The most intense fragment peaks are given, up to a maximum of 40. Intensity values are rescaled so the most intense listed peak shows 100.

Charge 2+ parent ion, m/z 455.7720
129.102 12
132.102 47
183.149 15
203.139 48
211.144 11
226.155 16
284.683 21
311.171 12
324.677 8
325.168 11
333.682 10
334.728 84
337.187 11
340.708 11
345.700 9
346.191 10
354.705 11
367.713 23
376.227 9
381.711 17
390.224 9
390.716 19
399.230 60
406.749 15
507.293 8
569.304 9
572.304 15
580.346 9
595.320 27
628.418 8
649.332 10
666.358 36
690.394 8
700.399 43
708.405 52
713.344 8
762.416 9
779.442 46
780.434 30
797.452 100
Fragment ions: 132.102 (y1+) | 183.149 (a2+) | 203.139 (y2+) | 211.144 (b2+) | 226.155 (int(PK)) | 345.700 (b7-H2O++) | 346.191 (b7-NH3++) | 354.705 (b7++) | 381.711 (b8-NH3++) | 390.224 (b8++) | 390.716 (y8-NH3++) | 399.230 (y8++) | 572.304 (y6+) | 580.346 (b6+) | 595.320 (int(PKGPSQ)) | 690.394 (b7-H2O+) | 700.399 (y7+) | 708.405 (b7+) | 762.416 (b8-NH3+) | 779.442 (b8+) | 797.452 (y8+)
Candidate peptides:
- LPKGPSQAL - 99%
PTMs: none; Chemical formula: C41H71N11O12; Intensity explained: 63%; Backbone bonds with an ion: 6 of 8; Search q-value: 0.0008; Source protein: Leukocyte immunoglobulin-like receptor subfamily B member 5 (LILRB5, O75023); Organism: Homo sapiens; Neutral mass: 909.529 Da; Order not shown by the fragments: G4-S6

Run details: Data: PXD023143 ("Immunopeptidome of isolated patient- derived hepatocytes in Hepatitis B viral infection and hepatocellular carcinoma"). Species: Homo sapiens. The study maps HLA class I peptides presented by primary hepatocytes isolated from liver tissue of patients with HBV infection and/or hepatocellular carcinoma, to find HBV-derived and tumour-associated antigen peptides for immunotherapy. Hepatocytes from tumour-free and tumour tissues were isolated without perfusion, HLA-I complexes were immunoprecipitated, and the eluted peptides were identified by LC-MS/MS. Recorded for this sample: extract: HLA-I bound peptides (immunoprecipitation). Digestion protocol: none (no protease). Instrument used: Orbitrap Fusion Lumos. Fragmentation used: HCD.